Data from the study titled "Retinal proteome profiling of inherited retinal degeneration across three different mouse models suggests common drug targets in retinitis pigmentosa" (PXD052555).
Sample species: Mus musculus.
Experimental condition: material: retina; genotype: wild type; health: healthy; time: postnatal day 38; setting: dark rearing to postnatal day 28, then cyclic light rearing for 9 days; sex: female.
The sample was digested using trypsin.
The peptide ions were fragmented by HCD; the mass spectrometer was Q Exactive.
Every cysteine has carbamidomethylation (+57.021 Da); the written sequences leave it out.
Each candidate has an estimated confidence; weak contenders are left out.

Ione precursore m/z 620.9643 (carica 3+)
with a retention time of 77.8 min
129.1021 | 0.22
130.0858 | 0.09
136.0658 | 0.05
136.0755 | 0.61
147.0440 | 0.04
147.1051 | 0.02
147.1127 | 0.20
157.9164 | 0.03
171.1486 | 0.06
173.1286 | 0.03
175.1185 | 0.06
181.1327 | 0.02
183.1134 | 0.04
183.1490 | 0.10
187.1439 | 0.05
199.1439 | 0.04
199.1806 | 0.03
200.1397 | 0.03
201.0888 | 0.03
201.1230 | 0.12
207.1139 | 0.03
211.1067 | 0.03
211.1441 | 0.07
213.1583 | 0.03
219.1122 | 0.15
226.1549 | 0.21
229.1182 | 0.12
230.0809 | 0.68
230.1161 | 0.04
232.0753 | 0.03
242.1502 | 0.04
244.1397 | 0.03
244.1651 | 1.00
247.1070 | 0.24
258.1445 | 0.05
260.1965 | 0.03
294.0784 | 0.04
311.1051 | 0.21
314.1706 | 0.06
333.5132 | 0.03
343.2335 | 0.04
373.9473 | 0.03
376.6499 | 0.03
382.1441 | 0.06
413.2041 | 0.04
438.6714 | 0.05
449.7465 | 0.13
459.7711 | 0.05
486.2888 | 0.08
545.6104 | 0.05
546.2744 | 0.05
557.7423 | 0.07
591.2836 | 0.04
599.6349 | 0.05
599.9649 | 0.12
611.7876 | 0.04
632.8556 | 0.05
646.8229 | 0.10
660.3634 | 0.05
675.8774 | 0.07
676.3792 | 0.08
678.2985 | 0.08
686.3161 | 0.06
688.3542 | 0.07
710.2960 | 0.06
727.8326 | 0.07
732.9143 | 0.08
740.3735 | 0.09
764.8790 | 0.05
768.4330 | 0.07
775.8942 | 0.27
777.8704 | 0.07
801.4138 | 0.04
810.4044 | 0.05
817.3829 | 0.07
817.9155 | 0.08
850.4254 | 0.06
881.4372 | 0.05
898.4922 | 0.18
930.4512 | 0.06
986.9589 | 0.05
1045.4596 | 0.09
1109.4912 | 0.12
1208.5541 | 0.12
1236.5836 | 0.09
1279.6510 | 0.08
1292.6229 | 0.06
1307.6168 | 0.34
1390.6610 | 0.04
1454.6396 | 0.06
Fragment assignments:
- y1 +K, 147.1127
- y2 +P, 244.1651
- y3 +V, 343.2335
- y11²⁺, 660.3634
- y12²⁺ +C, 740.3735
- y13²⁺ +A, 775.8942
- b2 +YM[Oxidation], 311.1051
- b3 +A, 382.1441
- b11²⁺, 710.2960
- y1-H2O, 129.1021
- y1-NH3, 130.0858
- y2-H2O, 226.1549
- b2-CH4SO, 247.1070
- p-CH4SO³⁺, 599.6349
- internal-DVV, 314.1706
- Imm-Y, 136.0755
Match: YM[Oxidation]ACCLLYRGDVVPK (0.99)
Modifications: oxidation on M2
Theoretical neutral mass: 1859.8732 Da
Matched intensity: 39%
Stretches of unproven order: Y1-M2, C5-D11